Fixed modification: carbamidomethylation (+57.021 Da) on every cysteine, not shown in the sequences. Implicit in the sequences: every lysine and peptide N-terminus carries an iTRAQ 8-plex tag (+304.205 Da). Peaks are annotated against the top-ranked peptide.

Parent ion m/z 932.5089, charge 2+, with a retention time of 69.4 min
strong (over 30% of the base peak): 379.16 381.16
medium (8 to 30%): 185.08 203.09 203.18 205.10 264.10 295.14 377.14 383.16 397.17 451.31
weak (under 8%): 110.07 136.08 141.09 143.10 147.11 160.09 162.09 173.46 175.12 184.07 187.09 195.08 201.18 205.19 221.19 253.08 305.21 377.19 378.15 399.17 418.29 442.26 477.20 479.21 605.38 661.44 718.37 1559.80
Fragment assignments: 110.07 = imm H, 136.08 = imm Y, 175.12 = y(1), 442.26 = b(1), 718.37 = y(6)
Proposed sequence: HILIYSDVSLEDR (confidence 90%)
Modifications: only the fixed ones
Calculated mass: 1863.0045 Da
Explained intensity: 6%
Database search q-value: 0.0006
Measured neutral mass: 1863.003 Da
Order taken from the database: I2-D7, V8-D12

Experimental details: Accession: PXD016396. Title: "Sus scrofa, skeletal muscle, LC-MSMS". The sample derives from Sus scrofa domesticus. Recorded for this sample: run type: fraction series; strain: Duroc x Landrace x Large White crossbred; material: longissimus dorsi skeletal muscle; multiplexed diets: control (1.31% lysine), lysine deficiency (0.83% lysine), lysine rescue, pooled reference; fraction: 14. The sample was digested using trypsin. Spectra were recorded on Orbitrap Fusion using HCD fragmentation.